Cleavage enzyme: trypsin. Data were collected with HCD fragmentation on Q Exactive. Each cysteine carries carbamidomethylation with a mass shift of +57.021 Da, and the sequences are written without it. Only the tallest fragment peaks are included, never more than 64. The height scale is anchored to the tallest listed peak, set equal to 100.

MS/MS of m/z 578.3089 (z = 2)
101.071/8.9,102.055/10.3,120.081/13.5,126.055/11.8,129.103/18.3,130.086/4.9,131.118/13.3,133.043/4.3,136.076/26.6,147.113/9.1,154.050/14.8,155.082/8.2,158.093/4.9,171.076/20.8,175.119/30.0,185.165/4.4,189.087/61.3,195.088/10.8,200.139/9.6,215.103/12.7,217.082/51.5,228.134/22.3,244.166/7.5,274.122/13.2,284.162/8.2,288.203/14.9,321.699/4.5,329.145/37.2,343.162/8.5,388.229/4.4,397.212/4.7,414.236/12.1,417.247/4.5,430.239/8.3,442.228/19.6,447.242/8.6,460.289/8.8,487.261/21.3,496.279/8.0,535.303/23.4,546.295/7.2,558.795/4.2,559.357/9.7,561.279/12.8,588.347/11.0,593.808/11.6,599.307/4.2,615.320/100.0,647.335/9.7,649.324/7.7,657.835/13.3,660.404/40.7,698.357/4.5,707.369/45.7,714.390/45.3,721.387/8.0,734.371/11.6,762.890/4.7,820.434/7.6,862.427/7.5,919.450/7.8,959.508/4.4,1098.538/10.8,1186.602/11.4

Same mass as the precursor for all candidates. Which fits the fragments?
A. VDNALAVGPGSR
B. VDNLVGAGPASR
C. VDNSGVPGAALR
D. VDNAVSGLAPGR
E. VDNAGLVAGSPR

Answer B: VDNLVGAGPASR. Counting the matched b and y ions gives 4 for A, 9 for B, 5 for C, 4 for D and 5 for E.

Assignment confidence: high
Peak assignments: 158.093 -> y1-17; 175.119 -> y1; 215.103 -> b2; 228.134 -> internal VGA; 329.145 -> b3; 343.162 -> internal DNL; 414.236 -> y9(2+); 430.239 -> y4; 442.228 -> b4; 487.261 -> y5; 615.320 -> y7; 714.390 -> y8